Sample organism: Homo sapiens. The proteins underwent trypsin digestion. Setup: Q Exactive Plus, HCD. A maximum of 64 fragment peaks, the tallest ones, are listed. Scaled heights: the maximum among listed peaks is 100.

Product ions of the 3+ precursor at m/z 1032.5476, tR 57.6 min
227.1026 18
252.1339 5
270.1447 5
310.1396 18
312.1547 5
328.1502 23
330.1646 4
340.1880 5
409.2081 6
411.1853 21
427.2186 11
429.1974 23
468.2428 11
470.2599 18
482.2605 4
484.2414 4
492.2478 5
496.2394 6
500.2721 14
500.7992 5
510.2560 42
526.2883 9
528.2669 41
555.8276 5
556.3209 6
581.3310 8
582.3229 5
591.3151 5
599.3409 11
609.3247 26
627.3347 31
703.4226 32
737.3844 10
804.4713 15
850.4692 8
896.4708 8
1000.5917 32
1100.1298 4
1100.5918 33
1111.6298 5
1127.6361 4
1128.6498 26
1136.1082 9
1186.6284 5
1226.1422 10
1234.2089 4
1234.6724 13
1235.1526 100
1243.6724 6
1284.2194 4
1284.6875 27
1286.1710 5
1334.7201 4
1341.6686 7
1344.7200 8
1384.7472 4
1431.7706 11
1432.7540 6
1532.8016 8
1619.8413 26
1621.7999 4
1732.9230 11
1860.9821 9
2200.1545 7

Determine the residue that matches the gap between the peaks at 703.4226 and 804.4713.
The spacing comes out at 101.0487. That corresponds to threonine (T), residue mass 101.0477.

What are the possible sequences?
1. TPETVVPTAPELQISTSTDQPVTPK[Label:13C(6)15N(2)]PTSR[Label:13C(6)15N(4)]: 0.99

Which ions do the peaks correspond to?
470.2599 -> y4, 703.4226 -> y6, 804.4713 -> y7, 1000.5917 -> y9, 500.7992 -> y9 2+, 1128.6498 -> y10, 1243.6724 -> y11, 1344.7200 -> y12, 1431.7706 -> y13, 1532.8016 -> y14, 1619.8413 -> y15, 1732.9230 -> y16, 1860.9821 -> y17, 2200.1545 -> y20, 1100.5918 -> y20 2+, 1136.1082 -> y21 2+, 1186.6284 -> y22 2+, 1235.1526 -> y23 2+, 1284.6875 -> y24 2+, 1384.7472 -> y26 2+, 328.1502 -> b3, 429.1974 -> b4, 528.2669 -> b5, 627.3347 -> b6, 896.4708 -> b9, 1111.6298 -> y10-NH3, 555.8276 -> y10-H2O 2+, 556.3209 -> y10-NH3 2+, 1226.1422 -> y23-H2O 2+, 310.1396 -> b3-H2O, 411.1853 -> b4-H2O, 510.2560 -> b5-H2O, 609.3247 -> b6-H2O, 500.2721 -> a5, 599.3409 -> a6, 227.1026 -> internal PE, 252.1339 -> internal PTA-H2O, 270.1447 -> internal PTA, 312.1547 -> internal ETV-H2O, 330.1646 -> internal ETV, 340.1880 -> internal PEL, 427.2186 -> internal PETV, 468.2428 -> internal PELQ, 496.2394 -> internal PTAPE, 526.2883 -> internal PETVV, 581.3310 -> internal PELQI

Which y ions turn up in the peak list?
y4, y6, y7, y9, y10, y11, y12, y13, y14, y15, y16, y17, y20, y21, y22, y23, y24 and y26.

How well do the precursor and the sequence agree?
The m/z calculates to 1032.5457, so the error is +1.8 ppm.